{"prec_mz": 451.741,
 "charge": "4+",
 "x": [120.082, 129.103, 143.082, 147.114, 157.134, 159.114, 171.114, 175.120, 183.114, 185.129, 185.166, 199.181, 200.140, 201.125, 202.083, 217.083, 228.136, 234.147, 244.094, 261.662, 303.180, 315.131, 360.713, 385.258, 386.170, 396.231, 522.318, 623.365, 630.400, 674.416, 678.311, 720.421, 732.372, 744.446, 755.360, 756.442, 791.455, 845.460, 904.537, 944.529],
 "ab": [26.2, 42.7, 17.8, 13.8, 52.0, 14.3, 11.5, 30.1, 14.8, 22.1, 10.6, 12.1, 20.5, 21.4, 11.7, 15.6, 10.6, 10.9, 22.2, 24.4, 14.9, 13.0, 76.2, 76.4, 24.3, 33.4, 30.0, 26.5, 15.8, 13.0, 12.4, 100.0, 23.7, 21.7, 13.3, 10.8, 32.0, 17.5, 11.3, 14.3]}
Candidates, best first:
1. AAQDIANSELAPTHPIR [confident, 99%]
Modifications: none; Formula: C77H126N24O26; Theoretical neutral mass: 1802.9275 Da; Matched intensity: 64%; Backbone bonds with an ion: 9 of 16; Neutral mass: 1802.935 Da
Peak assignments: b2 143.082; int IA-CO 157.134; y1 175.120; int IA 185.129; int NS 202.083; int SE 217.083; int QD 244.094; y4^2 261.662; y5-H2O^2 303.180; int AQD 315.131; y6^2 360.713; y3 385.258; b4 386.170; y7^2 396.231; y4 522.318; y5 623.365; y6 720.421; y7 791.455; y8 904.537

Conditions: Sample source (organism): Arabidopsis thaliana. Experimental condition: strain: Col-0; genotype: wild type; material: seedlings (cotyledons); treatment: lincomycin; time: 6 days after sowing; extract: soluble protein fraction. Digestion enzyme: trypsin. The peptides were measured on Q Exactive.